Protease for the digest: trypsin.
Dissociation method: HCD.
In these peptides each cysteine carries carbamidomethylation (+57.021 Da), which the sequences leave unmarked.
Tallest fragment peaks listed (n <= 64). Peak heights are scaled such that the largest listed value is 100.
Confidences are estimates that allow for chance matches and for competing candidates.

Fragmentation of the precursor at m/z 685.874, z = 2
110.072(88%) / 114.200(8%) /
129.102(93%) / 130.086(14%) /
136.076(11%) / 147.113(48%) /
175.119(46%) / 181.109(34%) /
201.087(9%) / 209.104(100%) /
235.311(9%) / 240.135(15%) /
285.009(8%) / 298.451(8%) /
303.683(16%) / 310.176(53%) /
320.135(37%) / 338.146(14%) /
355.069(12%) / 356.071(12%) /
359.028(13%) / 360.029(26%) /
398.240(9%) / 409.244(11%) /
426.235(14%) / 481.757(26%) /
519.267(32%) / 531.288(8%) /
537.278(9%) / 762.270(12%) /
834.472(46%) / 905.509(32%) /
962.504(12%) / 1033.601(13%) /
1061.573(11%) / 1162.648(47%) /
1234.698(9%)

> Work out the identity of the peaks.
- y1, 147.113
- y2, 310.176
- y3, 409.244
- y7, 834.472
- y8, 905.509
- y9, 1033.601
- y10, 1162.648
- b2, 209.104
- b3, 338.146
- b5, 537.278
- b9, 962.504
- b9 2+, 481.757
- b10, 1061.573
- b10 2+, 531.288
- y1-H2O, 129.102
- y1-NH3, 130.086
- b3-H2O, 320.135
- b5-H2O, 519.267
- a2, 181.109
- internal-AE, 201.087
- internal-KAPT, 398.240
- internal-EKAP, 426.235
- Imm-H, 110.072
- Imm-Y, 136.076

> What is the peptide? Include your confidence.
HAEKAPTNIVYK, secure, 99%

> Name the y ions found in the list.
y1, y2, y3, y7, y8, y9 and y10.

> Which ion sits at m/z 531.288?
Identity of m/z 531.288: b10 2+ - the first 10 residues (HAEKAPTNIV), charge 2+.

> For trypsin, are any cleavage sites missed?
The peptide has 1, after K4.

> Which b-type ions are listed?
b2, b3, b5, b9 and b10.